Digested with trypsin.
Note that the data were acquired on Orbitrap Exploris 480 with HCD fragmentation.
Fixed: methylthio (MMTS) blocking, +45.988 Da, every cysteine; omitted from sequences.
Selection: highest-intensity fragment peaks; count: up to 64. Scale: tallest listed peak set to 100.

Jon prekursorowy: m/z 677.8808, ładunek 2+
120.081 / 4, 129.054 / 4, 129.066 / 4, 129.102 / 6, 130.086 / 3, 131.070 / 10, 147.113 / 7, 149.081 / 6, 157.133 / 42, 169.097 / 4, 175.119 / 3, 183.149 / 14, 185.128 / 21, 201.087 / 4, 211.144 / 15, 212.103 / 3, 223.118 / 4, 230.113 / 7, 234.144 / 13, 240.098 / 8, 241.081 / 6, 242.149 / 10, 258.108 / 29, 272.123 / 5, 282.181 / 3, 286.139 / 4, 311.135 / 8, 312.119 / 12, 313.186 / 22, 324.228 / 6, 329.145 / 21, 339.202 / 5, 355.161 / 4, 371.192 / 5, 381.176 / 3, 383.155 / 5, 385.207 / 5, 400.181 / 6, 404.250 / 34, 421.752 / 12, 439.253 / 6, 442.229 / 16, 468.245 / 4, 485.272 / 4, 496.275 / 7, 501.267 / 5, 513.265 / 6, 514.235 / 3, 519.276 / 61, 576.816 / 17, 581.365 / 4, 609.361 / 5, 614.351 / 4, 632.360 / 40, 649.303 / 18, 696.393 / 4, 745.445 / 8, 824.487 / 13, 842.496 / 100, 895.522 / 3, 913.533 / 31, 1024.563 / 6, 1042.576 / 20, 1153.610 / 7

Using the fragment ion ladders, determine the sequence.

For precursor m/z 677.8808 and charge 2+: neutral mass 1353.747 Da.

Beginning at water plus a proton (19.018), read the y ions from the C-terminus:
y1 147.113: +128.095 = K
y2 234.144: +87.031 = S
y4 404.250: +170.106 = a gap that fits A + V, or G + L/I (order open)
y5 519.276: +115.026 = maybe D
y6 632.360: +113.084 = L/I
y7 745.445: +113.085 = L/I
y8 842.496: +97.051 = P
y9 913.533: +71.037 = A
y10 1042.576: +129.043 = E
From the last y ion up to MH+: 312.18 = a gap, left open

b series read N-terminus first; origin at a proton (1.007):
b2 185.128: +184.121 = a gap that fits A + L/I (order open)
b3 313.186: +128.058 = Q
b4 442.229: +129.043 = E
b5 513.265: +71.036 = A

What the steps support is [gap 184.121]QEAPLL[gap 115.026][gap 170.106]SK; they leave the rest open. L = Leu or Ile.

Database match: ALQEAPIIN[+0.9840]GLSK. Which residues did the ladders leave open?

Gap 184.121 -> AL (184.121)
Gap 115.026 -> N[+0.9840] (115.027)
Gap 170.106 -> GL (170.106)
The whole peptide comes to 1353.750 Da, against 1353.747 measured.

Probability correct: 99%
Peak annotations: {"842.496": "y8", "519.276": "y5", "157.133": "a2", "632.360": "y6", "404.250": "y4", "913.533": "y9", "258.108": "int(QE)", "313.186": "b3", "185.128": "b2", "329.145": "int(QEA)", "1042.576": "y10", "576.816": "y11-H2O²⁺", "442.229": "b4", "211.144": "int(PI)", "183.149": "int(PI-CO)", "824.487": "y8-H2O", "234.144": "y2", "421.752": "y8²⁺", "242.149": "int(LQ)", "311.135": "int(QEA-H2O)", "240.098": "int(QE-H2O)", "745.445": "y7", "147.113": "y1", "496.275": "int(PIIN[+0.9840]G)", "1153.610": "y11-NH3", "230.113": "int(QE-CO)", "324.228": "int(PII)", "439.253": "int(PIIN[+0.9840])", "129.102": "y1-H2O", "1024.563": "y10-H2O", "513.265": "b5", "371.192": "int(LQE)", "609.361": "int(PIIN[+0.9840]GL)", "501.267": "y5-H2O", "614.351": "y6-H2O", "286.139": "int(IN[+0.9840]G)", "201.087": "int(EA)", "169.097": "int(AP)", "485.272": "a5", "895.522": "y9-H2O", "130.086": "y1-NH3", "282.181": "int(API)"}